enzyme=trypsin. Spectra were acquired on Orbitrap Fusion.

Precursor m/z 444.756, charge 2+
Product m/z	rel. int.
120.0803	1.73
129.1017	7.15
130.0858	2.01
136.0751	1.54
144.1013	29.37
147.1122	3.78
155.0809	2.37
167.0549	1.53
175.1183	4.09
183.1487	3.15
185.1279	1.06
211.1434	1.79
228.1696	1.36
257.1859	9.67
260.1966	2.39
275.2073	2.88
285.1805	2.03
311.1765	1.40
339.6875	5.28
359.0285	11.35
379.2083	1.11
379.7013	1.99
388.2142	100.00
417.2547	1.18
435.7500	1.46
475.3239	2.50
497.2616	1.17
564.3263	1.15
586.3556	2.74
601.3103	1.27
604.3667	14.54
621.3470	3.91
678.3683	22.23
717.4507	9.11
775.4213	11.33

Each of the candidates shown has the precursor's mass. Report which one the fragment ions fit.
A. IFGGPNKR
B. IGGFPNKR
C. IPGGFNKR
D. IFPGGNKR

Option C. Matched b and y ions: 4 for A, 4 for B, 10 for C and 4 for D.

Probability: 0.99
Assigned peaks:
y_1 175.1183
y_3 417.2547
y_4 564.3263
y_5 621.3470
y_5^2+ 311.1765
y_6 678.3683
y_6^2+ 339.6875
y_7 775.4213
y_7^2+ 388.2142
b_2 211.1434
y_7-17^2+ 379.7013
a_2 183.1487
parent-18^2+ 435.7500
PG internal 155.0809
PGGFNK internal 601.3103
Imm-F 120.0803